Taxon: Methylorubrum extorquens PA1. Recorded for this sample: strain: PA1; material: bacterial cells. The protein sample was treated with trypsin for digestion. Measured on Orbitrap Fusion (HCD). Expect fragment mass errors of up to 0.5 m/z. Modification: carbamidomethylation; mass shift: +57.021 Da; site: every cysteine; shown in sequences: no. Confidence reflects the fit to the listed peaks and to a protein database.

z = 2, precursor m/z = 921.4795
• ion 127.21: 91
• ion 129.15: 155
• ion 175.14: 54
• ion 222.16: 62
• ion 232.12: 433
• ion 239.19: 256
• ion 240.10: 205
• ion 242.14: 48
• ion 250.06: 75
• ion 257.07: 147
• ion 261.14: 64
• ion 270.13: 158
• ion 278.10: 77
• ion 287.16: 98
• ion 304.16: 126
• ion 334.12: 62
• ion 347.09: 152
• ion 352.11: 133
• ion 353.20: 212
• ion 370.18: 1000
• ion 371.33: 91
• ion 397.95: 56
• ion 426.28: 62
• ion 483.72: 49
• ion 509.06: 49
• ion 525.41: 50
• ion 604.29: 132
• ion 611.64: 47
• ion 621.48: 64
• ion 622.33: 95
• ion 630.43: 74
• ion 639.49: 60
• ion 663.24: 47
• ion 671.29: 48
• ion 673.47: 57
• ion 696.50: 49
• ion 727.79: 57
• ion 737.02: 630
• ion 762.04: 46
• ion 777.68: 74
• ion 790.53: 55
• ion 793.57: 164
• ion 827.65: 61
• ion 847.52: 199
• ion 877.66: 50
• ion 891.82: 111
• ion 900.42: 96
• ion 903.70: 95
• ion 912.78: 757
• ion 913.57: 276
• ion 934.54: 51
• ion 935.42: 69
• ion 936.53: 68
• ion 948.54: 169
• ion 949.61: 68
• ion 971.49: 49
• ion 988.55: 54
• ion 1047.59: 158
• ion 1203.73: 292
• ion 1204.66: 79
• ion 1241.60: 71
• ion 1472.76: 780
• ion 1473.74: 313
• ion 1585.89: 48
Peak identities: 175.14 y1 +R | 232.12 y2 +G | 347.09 y3 +N(deam) | 604.29 y6 +GTV | 790.53 y7 +W | 847.52 y8 +G | 948.54 y9 +T | 1047.59 y10 +V | 1203.73 y12 +GV | 1472.76 y15 +PGD | 737.02 y15^2+ | 1585.89 y16 +I | 793.57 y16^2+ | 257.07 b2 +QK | 370.18 b3 +I | 639.49 b6 +PGD | 696.50 b7 +G | 239.19 b2-H2O | 352.11 b3-H2O | 353.20 b3-NH3 | 621.48 b6-H2O | 622.33 b6-NH3 | 877.66 b9-NH3 | 912.78 p-H2O^2+ | 371.33 b3 iso1 | 949.61 y9 iso1 | 1204.66 y12 iso1 | 1473.74 y15 iso1
Match: QKIPGDGVVTGWGTVN(deam)GR
Certainty: very high
Not ruled out: none
Mods: deamidation on N16; Chemical formula: C80H128N24O26; Precursor error: +0.7 ppm; Observed mass: 1840.944 Da; Residues whose order the peaks leave open: Q1-K2, P4-D6, G13-V15